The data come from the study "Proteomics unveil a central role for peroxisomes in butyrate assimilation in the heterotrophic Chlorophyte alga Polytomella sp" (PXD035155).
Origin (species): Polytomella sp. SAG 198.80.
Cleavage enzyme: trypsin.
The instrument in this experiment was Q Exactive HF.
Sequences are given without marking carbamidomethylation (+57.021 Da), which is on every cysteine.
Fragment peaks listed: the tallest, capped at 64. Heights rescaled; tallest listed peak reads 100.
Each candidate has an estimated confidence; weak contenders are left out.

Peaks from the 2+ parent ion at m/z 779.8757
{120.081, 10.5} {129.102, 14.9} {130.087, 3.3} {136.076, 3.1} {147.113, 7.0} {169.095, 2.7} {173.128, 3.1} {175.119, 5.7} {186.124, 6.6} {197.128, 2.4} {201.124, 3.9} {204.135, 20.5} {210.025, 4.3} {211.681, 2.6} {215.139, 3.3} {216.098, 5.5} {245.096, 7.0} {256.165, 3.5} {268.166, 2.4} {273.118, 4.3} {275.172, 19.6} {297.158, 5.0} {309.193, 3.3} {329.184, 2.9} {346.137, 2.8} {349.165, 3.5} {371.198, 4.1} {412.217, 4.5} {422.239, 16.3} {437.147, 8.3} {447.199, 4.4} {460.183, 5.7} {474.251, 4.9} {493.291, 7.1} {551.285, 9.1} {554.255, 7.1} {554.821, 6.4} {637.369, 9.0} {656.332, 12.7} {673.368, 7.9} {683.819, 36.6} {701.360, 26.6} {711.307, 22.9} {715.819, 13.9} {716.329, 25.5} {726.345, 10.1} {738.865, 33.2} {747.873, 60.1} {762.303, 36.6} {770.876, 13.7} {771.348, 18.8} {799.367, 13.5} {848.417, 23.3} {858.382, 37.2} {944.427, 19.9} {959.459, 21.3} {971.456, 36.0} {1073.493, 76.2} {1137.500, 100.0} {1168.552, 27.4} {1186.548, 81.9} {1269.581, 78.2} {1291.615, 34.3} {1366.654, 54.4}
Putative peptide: KPM(+15.99)SQIFCEFAGK [99%]
Modified residues: oxidation on M3 | Formula: C69H107N17O20S2 | Backbone bonds with an ion: 10 of 12 | Neutral mass: 1557.737 Da
Assigned peaks:
{120.081, 10.5} [Imm-F] {129.102, 14.9} [y1-H2O+] {130.087, 3.3} [y1-NH3+] {136.076, 3.1} [none] {147.113, 7.0} [y1+] {169.095, 2.7} [none] {173.128, 3.1} [none] {175.119, 5.7} [none] {186.124, 6.6} [y2-H2O+] {197.128, 2.4} [none] {201.124, 3.9} [none] {204.135, 20.5} [y2+] {210.025, 4.3} [none] {211.681, 2.6} [none] {215.139, 3.3} [none] {216.098, 5.5} [int. SQ] {245.096, 7.0} [int. PM(+15.99)] {256.165, 3.5} [none] {268.166, 2.4} [none] {273.118, 4.3} [none] {275.172, 19.6} [y3+] {297.158, 5.0} [none] {309.193, 3.3} [b3-CH4SO+] {329.184, 2.9} [none] {346.137, 2.8} [none] {349.165, 3.5} [none] {371.198, 4.1} [none] {412.217, 4.5} [none] {422.239, 16.3} [y4+] {437.147, 8.3} [int. FCE] {447.199, 4.4} [none] {460.183, 5.7} [int. PM(+15.99)SQ] {474.251, 4.9} [none] {493.291, 7.1} [none] {551.285, 9.1} [y5+] {554.255, 7.1} [none] {554.821, 6.4} [none] {637.369, 9.0} [none] {656.332, 12.7} [none] {673.368, 7.9} [a6+] {683.819, 36.6} [y12-CH4SO++] {701.360, 26.6} [b6+] {711.307, 22.9} [y6+] {715.819, 13.9} [y12++] {716.329, 25.5} [none] {726.345, 10.1} [none] {738.865, 33.2} [none] {747.873, 60.1} [precursor-CH4SO++] {762.303, 36.6} [none] {770.876, 13.7} [precursor-H2O++] {771.348, 18.8} [precursor-NH3++] {799.367, 13.5} [none] {848.417, 23.3} [b7+] {858.382, 37.2} [y7+] {944.427, 19.9} [none] {959.459, 21.3} [none] {971.456, 36.0} [y8+] {1073.493, 76.2} [none] {1137.500, 100.0} [b9+] {1168.552, 27.4} [y10-H2O+] {1186.548, 81.9} [y10+] {1269.581, 78.2} [y11-CH4SO+] {1291.615, 34.3} [none] {1366.654, 54.4} [none]